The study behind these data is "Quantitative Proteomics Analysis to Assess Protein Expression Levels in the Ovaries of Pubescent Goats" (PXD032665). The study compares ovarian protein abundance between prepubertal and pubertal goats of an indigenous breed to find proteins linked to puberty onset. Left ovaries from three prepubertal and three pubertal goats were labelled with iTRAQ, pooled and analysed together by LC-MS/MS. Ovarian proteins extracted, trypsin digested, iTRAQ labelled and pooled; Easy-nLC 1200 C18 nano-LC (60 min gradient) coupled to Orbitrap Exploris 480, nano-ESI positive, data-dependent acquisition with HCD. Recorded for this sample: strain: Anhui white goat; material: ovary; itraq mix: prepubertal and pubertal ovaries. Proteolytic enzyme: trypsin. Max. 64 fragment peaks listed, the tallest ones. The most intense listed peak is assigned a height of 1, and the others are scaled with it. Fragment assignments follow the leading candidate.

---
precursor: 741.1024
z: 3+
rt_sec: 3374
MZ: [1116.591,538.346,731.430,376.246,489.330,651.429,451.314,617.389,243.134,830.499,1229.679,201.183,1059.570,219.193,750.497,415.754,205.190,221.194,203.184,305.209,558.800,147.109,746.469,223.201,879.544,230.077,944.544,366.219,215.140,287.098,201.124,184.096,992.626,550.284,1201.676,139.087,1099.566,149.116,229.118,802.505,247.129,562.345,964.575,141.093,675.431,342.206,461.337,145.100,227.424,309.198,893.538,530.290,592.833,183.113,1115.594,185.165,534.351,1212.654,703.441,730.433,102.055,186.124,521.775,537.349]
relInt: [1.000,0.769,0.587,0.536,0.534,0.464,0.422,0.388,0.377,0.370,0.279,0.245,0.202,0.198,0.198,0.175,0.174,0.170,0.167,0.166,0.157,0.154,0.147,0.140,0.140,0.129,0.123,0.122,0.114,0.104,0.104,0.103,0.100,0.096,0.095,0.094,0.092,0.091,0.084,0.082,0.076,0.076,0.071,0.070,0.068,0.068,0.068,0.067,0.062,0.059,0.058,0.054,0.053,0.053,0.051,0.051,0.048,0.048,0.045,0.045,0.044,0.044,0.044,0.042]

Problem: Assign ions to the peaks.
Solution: y1 at 451.314 | y2 at 538.346 | y3 at 651.429 | y4 at 750.497 | y5 at 879.544 | y6 at 992.626 | b1 at 376.246 | b2 at 489.330 | b3 at 617.389 | b4 at 731.430 | b5 at 830.499 | b6 at 944.544 | b7 at 1059.570 | b8 at 1116.591 | b9 at 1229.679 | b8-NH3 at 1099.566 | b9-NH3 at 1212.654 | a2 at 461.337 | a4 at 703.441 | a5 at 802.505 | a9 at 1201.676 | LS-H2O internal at 183.113 | LS internal at 201.124 | LE-CO internal at 215.140 | EV internal at 229.118 | ND internal at 230.077 | LE internal at 243.134 | NDG internal at 287.098 | immonium E at 102.055 | whole tag at 305.209

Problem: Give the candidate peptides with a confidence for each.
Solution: [+304.2054]-AIQNVNDGILEVLSK[+304.2054]
Estimated confidence: 99%

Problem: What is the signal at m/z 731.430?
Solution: That peak, m/z 731.430, is b4: the first 4 residues (AIQN), charge 1+.